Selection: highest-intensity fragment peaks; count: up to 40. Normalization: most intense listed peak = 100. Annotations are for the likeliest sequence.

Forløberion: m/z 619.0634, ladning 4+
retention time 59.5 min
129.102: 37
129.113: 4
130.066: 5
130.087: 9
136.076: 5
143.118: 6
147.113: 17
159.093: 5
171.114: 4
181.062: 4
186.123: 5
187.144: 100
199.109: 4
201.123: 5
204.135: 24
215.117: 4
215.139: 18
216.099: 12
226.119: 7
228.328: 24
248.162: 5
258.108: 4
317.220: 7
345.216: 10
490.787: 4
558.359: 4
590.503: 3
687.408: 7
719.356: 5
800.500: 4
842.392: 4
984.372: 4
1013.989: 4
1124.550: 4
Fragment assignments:
* 129.102 = y1-H2O
* 130.087 = y1-NH3
* 136.076 = immonium Y
* 143.118 = int. IG-CO
* 147.113 = y1
* 171.114 = int. IG
* 186.123 = y2-H2O
* 187.144 = a2
* 201.123 = int. LS
* 204.135 = y2
* 215.139 = b2
* 216.099 = int. SQ
* 258.108 = int. EQ
* 317.220 = y3
* 558.359 = y5
* 687.408 = y6
* 800.500 = y7
* 1013.989 = y18-NH3++
Match: TLSQQNYHGNATDDKIEQIIGK, 0.90
Chemical formula: C105H169N31O38
Error: +0.0 ppm
Matched intensity: 74%
Bond coverage: 7 of 21
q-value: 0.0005
Organism: Kingella kingae
Observed mass: 2472.224 Da
Order not fixed by the main ion series: T1-L2, S3-K15, Q18-I19

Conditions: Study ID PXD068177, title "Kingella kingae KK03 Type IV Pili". Material from Kingella kingae PYKK081 was analysed. Experimental condition: strain: KK03; genotype: wild type; material: purified type IV pili; medium: chocolate agar. For digestion, trypsin was used. Tandem mass spectra were obtained on Orbitrap Exploris 480.